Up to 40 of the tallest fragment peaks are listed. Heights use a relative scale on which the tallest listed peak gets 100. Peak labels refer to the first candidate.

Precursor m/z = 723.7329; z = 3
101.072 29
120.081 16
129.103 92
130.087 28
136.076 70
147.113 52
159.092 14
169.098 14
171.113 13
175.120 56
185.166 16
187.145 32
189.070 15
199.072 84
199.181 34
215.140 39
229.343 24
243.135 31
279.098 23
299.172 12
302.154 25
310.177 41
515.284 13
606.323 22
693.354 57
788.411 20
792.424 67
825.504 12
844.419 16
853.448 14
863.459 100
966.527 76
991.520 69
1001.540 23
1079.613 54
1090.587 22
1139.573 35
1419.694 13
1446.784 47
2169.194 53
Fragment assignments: 175.120 is y1, 606.323 is y5, 693.354 is y6, 792.424 is y7, 863.459 is y8, 991.520 is y9, 1090.587 is y10, 853.448 is b9, 966.527 is b10, 1079.613 is b11, 169.098 is b4-NH3(2+), 2169.194 is precursor, 171.113 is internal AV, 215.140 is internal EL-CO, 243.135 is internal EL, 299.172 is internal VQA, 101.072 is imm. Q
Best candidate: KPAGPSVSELIVQAVSSSKER (90%)
Mods: none
Calculated monoisotopic mass: 2168.1801 Da
Precursor error: -1.5 ppm
Explained intensity: 50%
Bond coverage: 9 of 20
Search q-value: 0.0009

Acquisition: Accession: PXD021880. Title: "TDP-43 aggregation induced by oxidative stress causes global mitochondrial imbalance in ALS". The sample is from Mus musculus. The digestion used trypsin. Data were collected on Q Exactive HF. Fragments with a clear isotope pattern were recalculated as singly charged ions.